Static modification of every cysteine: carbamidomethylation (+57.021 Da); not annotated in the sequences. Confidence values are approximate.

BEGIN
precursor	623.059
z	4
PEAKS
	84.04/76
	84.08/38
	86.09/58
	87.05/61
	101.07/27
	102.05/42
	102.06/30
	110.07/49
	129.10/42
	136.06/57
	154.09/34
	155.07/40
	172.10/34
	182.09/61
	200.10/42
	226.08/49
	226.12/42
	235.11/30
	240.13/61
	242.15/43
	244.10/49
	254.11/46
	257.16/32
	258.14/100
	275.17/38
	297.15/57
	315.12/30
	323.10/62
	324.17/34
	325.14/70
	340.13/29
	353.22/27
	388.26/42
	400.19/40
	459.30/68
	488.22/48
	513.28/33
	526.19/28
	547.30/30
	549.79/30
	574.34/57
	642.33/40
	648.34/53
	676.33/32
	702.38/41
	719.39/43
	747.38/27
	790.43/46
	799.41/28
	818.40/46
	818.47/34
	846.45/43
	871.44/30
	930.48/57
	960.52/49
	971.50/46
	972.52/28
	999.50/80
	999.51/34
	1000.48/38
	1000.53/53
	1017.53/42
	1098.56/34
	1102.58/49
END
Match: QAAAYIRNEVANEENNQDALQK
Probability: 90%
Bond coverage: 5 of 21
Measured neutral mass: 2488.207 Da
Explained peaks:
101.07,a1
102.06,immonium E
182.09,b2-H2O
324.17,b4-H2O
388.26,y3
459.30,y4
488.22,b5-NH3
549.79,b10-H2O^2+
642.33,b12-H2O^2+
702.38,y6
799.41,y7-NH3
871.44,b8-NH3
930.48,y8
999.50,b9-H2O
1017.53,b9

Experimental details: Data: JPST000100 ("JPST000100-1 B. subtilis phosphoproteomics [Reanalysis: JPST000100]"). Taxonomy: Bacillus subtilis. Sample details: extract: phosphopeptide enrichment. Peptides were generated by digestion with trypsin. For these measurements the instrument was TripleTOF 5600.